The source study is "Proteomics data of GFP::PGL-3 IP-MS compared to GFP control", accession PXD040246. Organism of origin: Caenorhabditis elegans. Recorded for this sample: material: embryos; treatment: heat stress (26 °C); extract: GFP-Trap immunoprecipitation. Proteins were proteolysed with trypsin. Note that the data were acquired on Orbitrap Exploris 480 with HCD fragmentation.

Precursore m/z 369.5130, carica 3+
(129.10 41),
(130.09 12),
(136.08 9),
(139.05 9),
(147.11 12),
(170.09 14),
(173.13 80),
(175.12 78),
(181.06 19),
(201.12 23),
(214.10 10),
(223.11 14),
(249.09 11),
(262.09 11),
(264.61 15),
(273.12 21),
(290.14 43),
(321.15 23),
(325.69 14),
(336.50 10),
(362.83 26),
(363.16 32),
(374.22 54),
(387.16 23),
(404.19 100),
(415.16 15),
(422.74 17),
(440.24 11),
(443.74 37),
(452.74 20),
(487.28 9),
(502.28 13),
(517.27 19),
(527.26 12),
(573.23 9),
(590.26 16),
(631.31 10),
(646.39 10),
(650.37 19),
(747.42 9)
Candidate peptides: {"VTM(+15.99)QNLNDR": "almost certain, 99%"}
Mods: oxidation on M3; Chemical formula: C43H75N15O17S; Mass error: -1.3 ppm; Explained intensity: 46%; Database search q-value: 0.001; Order taken from the database: V1-T2, M3-Q4
Annotation:
175.12	y1
290.14	y2
404.19	y3
517.27	y4
631.31	y5
201.12	b2
590.26	b5
273.12	y2-NH3
387.16	y3-NH3
573.23	b5-NH3
173.13	a2
249.09	internal TM(+15.99)